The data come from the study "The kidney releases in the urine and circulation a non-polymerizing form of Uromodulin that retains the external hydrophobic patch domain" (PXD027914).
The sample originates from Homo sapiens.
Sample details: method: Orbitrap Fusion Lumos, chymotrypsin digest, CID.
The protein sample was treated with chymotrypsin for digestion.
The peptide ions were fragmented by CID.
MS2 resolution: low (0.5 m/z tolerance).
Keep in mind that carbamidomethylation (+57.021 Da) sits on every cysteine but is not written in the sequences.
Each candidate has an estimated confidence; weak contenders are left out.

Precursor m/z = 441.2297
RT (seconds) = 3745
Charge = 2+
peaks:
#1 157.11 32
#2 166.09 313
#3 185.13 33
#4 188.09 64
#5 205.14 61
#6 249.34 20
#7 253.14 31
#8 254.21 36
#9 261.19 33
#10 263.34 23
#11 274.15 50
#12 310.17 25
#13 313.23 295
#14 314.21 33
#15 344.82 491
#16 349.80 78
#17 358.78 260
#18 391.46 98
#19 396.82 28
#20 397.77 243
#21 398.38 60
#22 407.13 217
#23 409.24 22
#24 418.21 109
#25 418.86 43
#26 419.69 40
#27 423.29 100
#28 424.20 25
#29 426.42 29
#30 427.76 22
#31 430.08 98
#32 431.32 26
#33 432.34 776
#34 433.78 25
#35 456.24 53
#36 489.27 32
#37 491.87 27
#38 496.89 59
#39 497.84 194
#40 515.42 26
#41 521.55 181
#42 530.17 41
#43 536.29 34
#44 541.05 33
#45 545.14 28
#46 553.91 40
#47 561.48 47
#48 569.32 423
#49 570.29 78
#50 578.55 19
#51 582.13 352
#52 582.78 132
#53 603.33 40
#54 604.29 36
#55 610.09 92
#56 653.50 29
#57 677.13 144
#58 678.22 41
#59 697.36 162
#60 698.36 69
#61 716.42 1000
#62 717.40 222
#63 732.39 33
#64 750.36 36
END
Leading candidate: SPDRIFF [99%]
Mods: none
Elemental formula: C42H60N10O11
Calculated mass: 880.4443 Da
Error: +0.6 ppm
Bonds covered: 5 of 6
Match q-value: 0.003
Protein match: Alpha-1B-glycoprotein (A1BG, P04217)
Location: 258-264
Neutral mass: 880.445 Da
Peptide ends: one end was not made by the enzyme
Order taken from the database: D3-R4
Peak assignments: 166.09 -> y1, 313.23 -> y2, 697.36 -> y5, 397.77 -> y6^2, 185.13 -> b2, 456.24 -> b4, 569.32 -> b5, 716.42 -> b6, 358.78 -> b6^2, 157.11 -> a2, 432.34 -> p-18^2, 570.29 -> b5+i, 717.40 -> b6+i